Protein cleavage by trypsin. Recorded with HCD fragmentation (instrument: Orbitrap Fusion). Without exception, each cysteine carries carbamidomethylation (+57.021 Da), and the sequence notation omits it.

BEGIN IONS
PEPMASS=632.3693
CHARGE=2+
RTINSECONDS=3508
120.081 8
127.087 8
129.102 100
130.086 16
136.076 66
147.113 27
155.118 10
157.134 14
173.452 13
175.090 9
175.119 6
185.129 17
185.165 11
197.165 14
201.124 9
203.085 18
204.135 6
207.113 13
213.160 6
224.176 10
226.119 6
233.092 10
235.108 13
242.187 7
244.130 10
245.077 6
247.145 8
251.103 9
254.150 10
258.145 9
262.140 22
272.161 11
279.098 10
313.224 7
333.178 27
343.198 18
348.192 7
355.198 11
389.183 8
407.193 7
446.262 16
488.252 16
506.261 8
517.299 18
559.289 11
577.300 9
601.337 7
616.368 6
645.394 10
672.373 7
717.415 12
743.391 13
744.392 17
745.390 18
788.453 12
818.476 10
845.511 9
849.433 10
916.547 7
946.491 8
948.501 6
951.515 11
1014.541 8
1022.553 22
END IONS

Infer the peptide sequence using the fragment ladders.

A neutral mass of 1262.724 Da follows from the precursor at m/z 632.3693 with charge 2+.

y-ion ladder, read starting at the C-terminus, from H2O plus a proton (19.018):
y1 147.113: +128.095 = K
y2 262.140: +115.027 = D
y3 333.178: +71.038 = A
y4 446.262: +113.084 = L/I
y5 517.299: +71.037 = A
y6 616.368: +99.069 = V
y7 717.415: +101.047 = T
y8 788.453: +71.038 = A
y9 951.515: +163.062 = Y
y10 1022.553: +71.038 = A
Delta (MH+ - last y): 241.18 = a gap that fits K + L/I (order open)

b ions: N-terminus first, starting mass one proton (1.007):
b2 242.187: +241.180 = a gap that fits K + L/I (order open)
b3 313.224: +71.037 = A
b? 818.476: +505.252 = a gap, left open

Reading, N- to C-terminus: [241.180]AYATVALADK (unresolved stretches are given as masses). L = Leu or Ile.

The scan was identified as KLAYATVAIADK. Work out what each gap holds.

Gap 241.180 -> KL (241.179)
Whole peptide: calculated 1262.723 Da, measured 1262.724.

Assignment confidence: almost certain
Fragment assignments: y1 +K (147.113); y2 +D (262.140); y3 +A (333.178); y4 +I (446.262); y5 +A (517.299); y6 +V (616.368); y7 +T (717.415); y8 +A (788.453); y9 +Y (951.515); y10 +A (1022.553); b2 +KL (242.187); b3 +A (313.224); b8 (818.476); y1-H2O (129.102); y1-NH3 (130.086); y2-H2O (244.130); b2-H2O (224.176); ATV-H2O internal (254.150); ATV internal (272.161); ATVA internal (343.198); LAY internal (348.192); AYAT internal (407.193); immonium Y (136.076)